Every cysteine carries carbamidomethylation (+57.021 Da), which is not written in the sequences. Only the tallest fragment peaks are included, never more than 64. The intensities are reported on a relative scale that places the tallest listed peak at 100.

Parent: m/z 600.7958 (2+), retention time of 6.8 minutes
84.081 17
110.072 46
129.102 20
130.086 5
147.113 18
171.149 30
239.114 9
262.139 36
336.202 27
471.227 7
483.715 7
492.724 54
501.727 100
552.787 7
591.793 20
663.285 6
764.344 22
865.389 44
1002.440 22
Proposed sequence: VVHTTNATDDK
Confidence in the match: 99%
Chemical formula: C49H81N15O20 | Theoretical neutral mass: 1199.5782 Da | Error: -1.0 ppm | Intensity explained: 94% | Bond coverage: 5 of 10 | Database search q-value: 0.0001 | Organism: Nasonia vitripennis
Fragment annotation:
- 84.081: immonium K-NH3
- 110.072: immonium H
- 129.102: y1-H2O
- 130.086: y1-NH3
- 147.113: y1
- 171.149: a2
- 239.114: int. HT
- 262.139: y2
- 336.202: b3
- 492.724: y9-H2O(2+)
- 501.727: y9(2+)
- 591.793: precursor-H2O(2+)
- 764.344: y7
- 865.389: y8
- 1002.440: y9

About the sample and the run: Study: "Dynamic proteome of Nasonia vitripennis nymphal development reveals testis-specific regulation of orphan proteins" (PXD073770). Taxon: Nasonia vitripennis. Enzyme used for proteolysis: trypsin. Acquired on Q Exactive HF.